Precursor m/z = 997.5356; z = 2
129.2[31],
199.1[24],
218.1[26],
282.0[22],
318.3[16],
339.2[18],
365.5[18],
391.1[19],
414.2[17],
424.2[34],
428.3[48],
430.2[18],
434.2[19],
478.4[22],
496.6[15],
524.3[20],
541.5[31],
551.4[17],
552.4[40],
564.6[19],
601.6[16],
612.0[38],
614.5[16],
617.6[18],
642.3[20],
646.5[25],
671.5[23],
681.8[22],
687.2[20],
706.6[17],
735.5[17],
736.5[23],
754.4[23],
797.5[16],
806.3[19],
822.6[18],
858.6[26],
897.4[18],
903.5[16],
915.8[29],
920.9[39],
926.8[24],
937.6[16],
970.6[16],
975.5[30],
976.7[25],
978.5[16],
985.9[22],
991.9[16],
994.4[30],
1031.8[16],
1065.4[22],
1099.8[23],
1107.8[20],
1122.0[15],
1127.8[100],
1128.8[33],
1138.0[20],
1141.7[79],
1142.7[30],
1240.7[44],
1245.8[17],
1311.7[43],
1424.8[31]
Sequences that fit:
* AAPTTQIAVFGDSLAGYLAK (prob. 99%)
Modifications: none
Calculated mass: 1993.0520 Da
Precursor mass error: +2.3 ppm
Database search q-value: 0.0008
Neutral mass: 1993.057 Da
Order taken from the database: P3-Q6, L14-A15, G16-L18, A19-K20
Explained peaks: [(218.1, "y2"), (551.4, "y5"), (735.5, "y7"), (822.6, "y8"), (937.6, "y9"), (994.4, "y10"), (1141.7, "y11"), (1240.7, "y12"), (1311.7, "y13"), (1424.8, "y14"), (926.8, "y18²⁺"), (754.4, "b8"), (129.2, "y1-H2O"), (612.0, "y12-H2O²⁺"), (424.2, "b5-H2O"), (552.4, "b6-H2O"), (736.5, "b8-H2O"), (414.2, "a5"), (1142.7, "y11 iso1")]

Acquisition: Taxon: Methylorubrum extorquens PA1. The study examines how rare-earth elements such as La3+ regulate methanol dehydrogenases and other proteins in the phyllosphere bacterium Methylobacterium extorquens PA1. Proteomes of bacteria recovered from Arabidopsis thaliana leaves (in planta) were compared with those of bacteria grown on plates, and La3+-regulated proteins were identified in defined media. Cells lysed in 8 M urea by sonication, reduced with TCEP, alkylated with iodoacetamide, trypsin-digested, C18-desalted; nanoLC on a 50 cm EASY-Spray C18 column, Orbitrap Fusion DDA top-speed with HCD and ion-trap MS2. Experimental condition: strain: PA1; material: bacterial cells. The proteins underwent trypsin digestion. Note that the data were acquired on Orbitrap Fusion with HCD fragmentation. Fragment masses are of low resolution, good to about 0.5 m/z.